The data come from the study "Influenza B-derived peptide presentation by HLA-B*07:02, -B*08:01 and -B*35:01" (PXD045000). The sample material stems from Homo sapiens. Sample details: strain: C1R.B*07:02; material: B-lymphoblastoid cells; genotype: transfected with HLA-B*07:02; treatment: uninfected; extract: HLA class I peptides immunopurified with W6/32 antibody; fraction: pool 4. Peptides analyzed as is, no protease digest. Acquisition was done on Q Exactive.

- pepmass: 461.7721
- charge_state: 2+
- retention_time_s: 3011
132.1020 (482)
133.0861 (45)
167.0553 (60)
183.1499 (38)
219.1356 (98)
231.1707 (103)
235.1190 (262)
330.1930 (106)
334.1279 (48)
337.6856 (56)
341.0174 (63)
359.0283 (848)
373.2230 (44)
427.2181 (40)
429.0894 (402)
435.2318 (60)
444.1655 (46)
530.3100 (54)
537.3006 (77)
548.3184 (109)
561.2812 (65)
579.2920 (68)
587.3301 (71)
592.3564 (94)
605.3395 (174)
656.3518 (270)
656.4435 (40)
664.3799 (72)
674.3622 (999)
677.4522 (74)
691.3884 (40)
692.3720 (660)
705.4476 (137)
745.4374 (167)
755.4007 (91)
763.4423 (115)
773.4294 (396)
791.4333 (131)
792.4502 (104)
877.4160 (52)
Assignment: HPLSLGSVL
Certainty: 99%
Mods: none; Chemical formula: C42H71N11O12; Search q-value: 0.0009; Protein match: Endonuclease 8-like 2 (NEIL2, Q969S2); Protein positions: 244-252; Protein's organism: Homo sapiens; Neutral mass: 921.530 Da; Order not shown by the fragments: H1-P2, L3-S4
Peak assignments: y(1) 132.1020; y(2) 231.1707; b(2) 235.1190; b(3)-H2O 330.1930; b(7)-H2O^2 337.6856; b(4) 435.2318; b(5)-H2O 530.3100; b(5) 548.3184; b(6)-H2O 587.3301; b(6) 605.3395; a(7) 664.3799; b(7)-H2O 674.3622; b(7) 692.3720; a(8) 763.4423; b(8)-H2O 773.4294; b(8) 791.4333